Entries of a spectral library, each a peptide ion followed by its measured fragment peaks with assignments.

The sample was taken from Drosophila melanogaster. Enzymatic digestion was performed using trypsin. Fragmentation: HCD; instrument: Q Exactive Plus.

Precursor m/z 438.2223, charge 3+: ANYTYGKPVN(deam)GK
Mz 97.170 Int 8
Mz 102.056 Int 10
Mz 110.072 Int 25
Mz 120.081 Int 10
Mz 129.102 Int 100 = y1-H2O
Mz 130.086 Int 18 = y1-NH3
Mz 136.076 Int 41 = Y immonium
Mz 141.066 Int 17
Mz 141.103 Int 9
Mz 143.118 Int 42
Mz 147.113 Int 37 = y1
Mz 169.061 Int 18 = b2-NH3
Mz 171.113 Int 21
Mz 175.119 Int 25
Mz 186.088 Int 18 = b2
Mz 186.124 Int 11 = y2-H2O
Mz 199.181 Int 53
Mz 204.134 Int 32 = y2
Mz 227.175 Int 16
Mz 237.124 Int 15
Mz 303.214 Int 28
Mz 402.177 Int 14
Mz 414.688 Int 24
Mz 422.274 Int 9
Mz 432.235 Int 21 = y8^2
Mz 479.789 Int 10
Mz 482.760 Int 13 = y9^2
Mz 515.284 Int 22 = y5
Mz 535.304 Int 38
Mz 544.309 Int 46
Mz 564.291 Int 14 = y10^2
Mz 578.832 Int 8
Mz 600.852 Int 37
Mz 612.800 Int 9 = y11-NH3^2
Mz 700.400 Int 13 = y7
Mz 703.399 Int 25
Mz 715.282 Int 16
Mz 802.466 Int 8
Mz 828.367 Int 9
Mz 863.463 Int 8 = y8
ID confidence: highly likely

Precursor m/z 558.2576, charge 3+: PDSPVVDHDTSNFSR
Mz 120.081 Int 20 = F immonium
Mz 129.102 Int 80
Mz 130.086 Int 14
Mz 136.076 Int 15
Mz 147.113 Int 30
Mz 172.072 Int 14
Mz 175.119 Int 39 = y1
Mz 185.092 Int 29 = a2
Mz 189.087 Int 12 = TS internal
Mz 199.181 Int 11
Mz 200.139 Int 10
Mz 213.087 Int 45 = b2
Mz 225.166 Int 9
Mz 226.082 Int 9
Mz 254.150 Int 10
Mz 300.120 Int 33 = b3
Mz 385.155 Int 29
Mz 411.198 Int 11
Mz 434.912 Int 14
Mz 482.218 Int 17 = y8^2
Mz 515.332 Int 9
Mz 536.283 Int 9
Mz 539.731 Int 12 = y9^2
Mz 551.933 Int 12
Mz 552.255 Int 21 = parent-H2O^3
Mz 589.265 Int 25 = y10^2
Mz 610.296 Int 13 = y5
Mz 614.324 Int 10
Mz 687.327 Int 100 = y12^2
Mz 711.344 Int 19 = y6
Mz 722.342 Int 10
Mz 730.843 Int 67 = y13^2
Mz 779.352 Int 23 = y14-H2O^2
Mz 788.355 Int 62 = y14^2
Mz 826.371 Int 34 = y7
Mz 829.441 Int 11
Mz 887.497 Int 9
Mz 963.432 Int 20 = y8
Mz 1078.458 Int 18 = y9
Mz 1177.529 Int 13 = y10
ID confidence: almost certain